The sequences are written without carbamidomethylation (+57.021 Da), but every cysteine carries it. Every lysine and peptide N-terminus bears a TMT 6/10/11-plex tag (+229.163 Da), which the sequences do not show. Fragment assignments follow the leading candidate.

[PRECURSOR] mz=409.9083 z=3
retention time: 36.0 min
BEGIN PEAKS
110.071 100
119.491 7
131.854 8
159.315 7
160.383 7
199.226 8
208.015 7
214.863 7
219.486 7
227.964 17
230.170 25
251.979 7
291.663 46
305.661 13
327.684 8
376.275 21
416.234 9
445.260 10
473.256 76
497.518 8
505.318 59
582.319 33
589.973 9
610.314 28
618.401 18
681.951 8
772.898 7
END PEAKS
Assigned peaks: [(376.28, "y1+"), (505.32, "y2+"), (618.40, "y3+"), (416.23, "b2+"), (473.26, "b3+"), (610.31, "b4+"), (305.66, "b4++"), (445.26, "a3+"), (582.32, "a4+"), (110.07, "Imm-H"), (230.17, "tag ion")]
Peptide: EGGHIEK
Confidence: high, 99%
Competing matches: none close
Precursor error: +0.5 ppm
Taxon: Drosophila melanogaster

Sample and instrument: Organism: Drosophila melanogaster. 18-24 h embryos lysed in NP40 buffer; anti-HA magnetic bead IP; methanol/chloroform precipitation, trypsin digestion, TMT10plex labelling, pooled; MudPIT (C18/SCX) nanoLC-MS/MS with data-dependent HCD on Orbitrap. Experimental condition: material: embryos; time: 18-24 h after egg laying; extract: anti-HA immunoprecipitation; mixed conditions: BRWD3-HA IP and Oregon-R control IP, 3 replicates each. enzyme=trypsin. Mass spectrometer: Orbitrap Fusion. Fragmentation method: HCD.